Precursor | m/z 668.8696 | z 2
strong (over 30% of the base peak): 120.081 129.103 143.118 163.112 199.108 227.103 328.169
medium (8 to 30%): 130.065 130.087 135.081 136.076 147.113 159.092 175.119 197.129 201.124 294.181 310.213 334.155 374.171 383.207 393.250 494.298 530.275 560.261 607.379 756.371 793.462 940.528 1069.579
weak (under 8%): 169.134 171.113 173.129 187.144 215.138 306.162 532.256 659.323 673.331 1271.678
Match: GIPEFWLTVFK
Posterior probability: 0.99
Mods: none
Monoisotopic mass: 1335.7227 Da
Error: +1.4 ppm
Matched intensity: 42%
Protein match: Nucleosome assembly protein 1-like 1 (NAP1L1, P55209)
Protein positions: 166-176
Organism: Homo sapiens
Neutral mass: 1335.725 Da
Residues whose order the peaks leave open: G1-I2
Peak labels:
ion	m/z
immonium F	120.081
y1-H2O	129.103
y1-NH3	130.087
a2	143.118
y1	147.113
immonium W	159.092
b2	171.113
y2	294.181
internal-PEF	374.171
y3	393.250
y4	494.298
y5	607.379
internal-PEFWL	673.331
y6	793.462
y7	940.528
y8	1069.579

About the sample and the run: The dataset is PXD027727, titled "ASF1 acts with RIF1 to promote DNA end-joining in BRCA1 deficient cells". The sample derives from Homo sapiens. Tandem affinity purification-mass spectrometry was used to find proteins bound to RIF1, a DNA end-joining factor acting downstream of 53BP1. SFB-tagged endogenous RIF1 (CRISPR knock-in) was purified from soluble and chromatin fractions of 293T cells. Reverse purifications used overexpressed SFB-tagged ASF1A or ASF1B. Recorded for this sample: strain: HEK293T; material: cells; genotype: overexpression of SFB-tagged ASF1A; treatment: bait: SFB-ASF1A; extract: tandem affinity purification. The peptides come from proteins digested with trypsin. Data were collected with HCD fragmentation on Q Exactive HF.